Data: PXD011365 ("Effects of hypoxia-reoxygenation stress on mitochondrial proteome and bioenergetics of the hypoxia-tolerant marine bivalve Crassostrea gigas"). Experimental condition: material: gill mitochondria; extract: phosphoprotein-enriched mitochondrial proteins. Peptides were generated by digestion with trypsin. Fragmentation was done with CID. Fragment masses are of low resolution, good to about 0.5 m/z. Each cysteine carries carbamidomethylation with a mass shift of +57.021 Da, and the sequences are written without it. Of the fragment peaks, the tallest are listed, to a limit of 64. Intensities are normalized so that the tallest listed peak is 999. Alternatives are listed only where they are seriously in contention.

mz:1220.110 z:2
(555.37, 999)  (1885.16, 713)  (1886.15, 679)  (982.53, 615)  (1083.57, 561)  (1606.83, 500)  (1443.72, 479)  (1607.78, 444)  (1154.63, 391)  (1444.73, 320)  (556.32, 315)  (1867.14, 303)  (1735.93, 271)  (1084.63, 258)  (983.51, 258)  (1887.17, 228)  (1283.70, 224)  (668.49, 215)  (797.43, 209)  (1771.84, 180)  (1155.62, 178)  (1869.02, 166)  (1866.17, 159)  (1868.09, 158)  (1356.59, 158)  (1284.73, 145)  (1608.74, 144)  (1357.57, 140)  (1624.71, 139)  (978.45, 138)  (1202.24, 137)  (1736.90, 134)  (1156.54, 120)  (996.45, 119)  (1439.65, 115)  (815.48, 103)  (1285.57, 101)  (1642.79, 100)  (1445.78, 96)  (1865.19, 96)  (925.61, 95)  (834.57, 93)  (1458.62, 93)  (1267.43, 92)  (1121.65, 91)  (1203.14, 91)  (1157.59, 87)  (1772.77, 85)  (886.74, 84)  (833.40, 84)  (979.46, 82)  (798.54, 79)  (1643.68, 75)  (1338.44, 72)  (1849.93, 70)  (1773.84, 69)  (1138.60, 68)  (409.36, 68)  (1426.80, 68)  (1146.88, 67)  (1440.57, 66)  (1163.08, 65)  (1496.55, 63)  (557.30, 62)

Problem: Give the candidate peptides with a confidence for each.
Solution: LFGGSLEEYCEATGQEIPLVVK
Reliability: 99%
Next best: -

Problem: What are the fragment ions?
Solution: [(555.37, "y5"), (556.32, "y5+i"), (668.49, "y6"), (797.43, "y7"), (798.54, "y7+i"), (815.48, "b8-H2O"), (833.40, "b8"), (925.61, "y8"), (978.45, "b9-H2O"), (979.46, "b9-H2O+i"), (982.53, "y9"), (983.51, "y9+i"), (996.45, "b9"), (1083.57, "y10"), (1084.63, "y10+i"), (1138.60, "b10-H2O"), (1154.63, "y11"), (1155.62, "y11+i"), (1267.43, "b11-H2O"), (1283.70, "y12"), (1284.73, "y12+i"), (1285.57, "b11"), (1338.44, "b12-H2O"), (1356.59, "b12"), (1357.57, "b12+i"), (1426.80, "y13-NH3"), (1439.65, "b13-H2O"), (1443.72, "y13"), (1444.73, "y13+i"), (1496.55, "b14-H2O"), (1606.83, "y14"), (1607.78, "y14+i"), (1624.71, "b15-H2O"), (1642.79, "b15"), (1643.68, "b15+i"), (1735.93, "y15"), (1736.90, "y15+i"), (1771.84, "b16"), (1772.77, "b16+i")]

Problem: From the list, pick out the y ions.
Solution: y5, y6, y7, y8, y9, y10, y11, y12, y13, y14 and y15.

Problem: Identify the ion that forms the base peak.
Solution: The ion y5 accounts for m/z 555.37: the last 5 residues (PLVVK), charge 1+.